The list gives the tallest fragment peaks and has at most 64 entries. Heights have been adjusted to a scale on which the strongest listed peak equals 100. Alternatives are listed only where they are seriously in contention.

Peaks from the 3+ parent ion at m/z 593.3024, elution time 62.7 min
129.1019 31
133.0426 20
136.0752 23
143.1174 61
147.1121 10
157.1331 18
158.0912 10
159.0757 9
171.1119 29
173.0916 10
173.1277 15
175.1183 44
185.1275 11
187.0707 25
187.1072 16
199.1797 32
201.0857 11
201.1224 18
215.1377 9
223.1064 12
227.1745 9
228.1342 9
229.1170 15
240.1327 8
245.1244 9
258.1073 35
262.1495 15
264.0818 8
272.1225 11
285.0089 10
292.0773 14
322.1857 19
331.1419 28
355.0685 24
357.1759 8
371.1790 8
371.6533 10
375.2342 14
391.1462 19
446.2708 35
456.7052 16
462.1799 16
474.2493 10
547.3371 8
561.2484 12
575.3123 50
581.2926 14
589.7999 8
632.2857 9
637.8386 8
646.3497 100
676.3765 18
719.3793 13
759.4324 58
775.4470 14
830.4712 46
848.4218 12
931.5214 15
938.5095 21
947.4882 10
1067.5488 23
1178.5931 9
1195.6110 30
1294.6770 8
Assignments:
y1 175.12
y2 262.15
y3 375.23
y4 446.27
y5 575.31
y6 646.35
y7 759.43
y8 830.47
y9 931.52
b2 171.11
b3 331.14
b4 462.18
b5 561.25
b6 632.29
y1-NH3 158.09
y2-NH3 245.12
a2 143.12
internal-AI-CO 157.13
internal-TA 173.09
internal-LS-CO 173.13
internal-AI 185.13
internal-AE 201.09
internal-LS 201.12
internal-C[Carbamidomethyl]M-CO 264.08
internal-AEA 272.12
internal-C[Carbamidomethyl]M 292.08
internal-VC[Carbamidomethyl]M 391.15
immonium C(cam) 133.04
Sequences that fit:
1) AVC[Carbamidomethyl]MVANTTAIAEALSR (secure)
Mods: carbamidomethylation on C3 | Formula: C73H128N22O25S2 | Calculated monoisotopic mass: 1776.8862 Da | Precursor error: -0.5 ppm | Intensity explained: 57% | Bond coverage: 14 of 16 | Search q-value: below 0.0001 | Precursor neutral mass: 1776.885 Da | Order not fixed by the main ion series: A1-V2, N7-T8

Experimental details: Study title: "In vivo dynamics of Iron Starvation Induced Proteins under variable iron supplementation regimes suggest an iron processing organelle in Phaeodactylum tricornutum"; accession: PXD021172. Sample source (organism): Phaeodactylum tricornutum. Sample details: material: cells. Digestion was done with trypsin. Which instrument? Q Exactive Plus.